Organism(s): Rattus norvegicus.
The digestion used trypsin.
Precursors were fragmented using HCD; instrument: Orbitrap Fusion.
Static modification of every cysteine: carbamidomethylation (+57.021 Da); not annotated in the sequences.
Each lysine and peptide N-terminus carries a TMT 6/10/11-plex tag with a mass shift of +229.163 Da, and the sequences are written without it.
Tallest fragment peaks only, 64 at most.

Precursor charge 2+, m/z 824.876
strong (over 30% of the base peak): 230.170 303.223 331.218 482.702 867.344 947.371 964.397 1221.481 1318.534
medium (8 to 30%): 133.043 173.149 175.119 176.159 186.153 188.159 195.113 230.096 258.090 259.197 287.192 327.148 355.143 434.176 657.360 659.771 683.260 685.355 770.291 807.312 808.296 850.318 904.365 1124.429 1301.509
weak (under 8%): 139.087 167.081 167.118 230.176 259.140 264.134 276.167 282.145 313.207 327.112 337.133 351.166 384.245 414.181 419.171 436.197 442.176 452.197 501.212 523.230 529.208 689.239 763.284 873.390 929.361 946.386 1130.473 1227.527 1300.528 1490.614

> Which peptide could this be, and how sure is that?
TPPCPPSCSCTR (99%)

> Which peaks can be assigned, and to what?
- whole tag, 230.170
- y8, 964.397
- y11, 1318.534
- a1, 303.223
- b1, 331.218
- y8(2+), 482.702
- y8-17, 947.371
- y7, 867.344
- y10, 1221.481
- PPC internal, 355.143
- PC-28 internal, 230.096
- y9, 1124.429
- PC internal, 258.090
- y7(2+), 434.176
- b4, 685.355
- y11(2+), 659.771
- y1, 175.119
- imm(C(cam)), 133.043
- y6, 770.291
- a4, 657.360
- y11-17, 1301.509
- y5, 683.260
- y7-17, 850.318
- PP internal, 195.113
- PPCP internal, 452.197
- y4, 523.230
- CPPS internal, 442.176
- y3, 436.197
- PPS internal, 282.145
- y11-18, 1300.528
- PP-28 internal, 167.118
- y2-17, 259.140
- y3-17, 419.171
- PPS-18 internal, 264.134
- PPSCS internal, 529.208
- y8-18, 946.386
- y2, 276.167
- PPSCSC internal, 689.239

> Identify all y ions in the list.
y1, y2, y3, y4, y5, y6, y7, y8, y9, y10 and y11.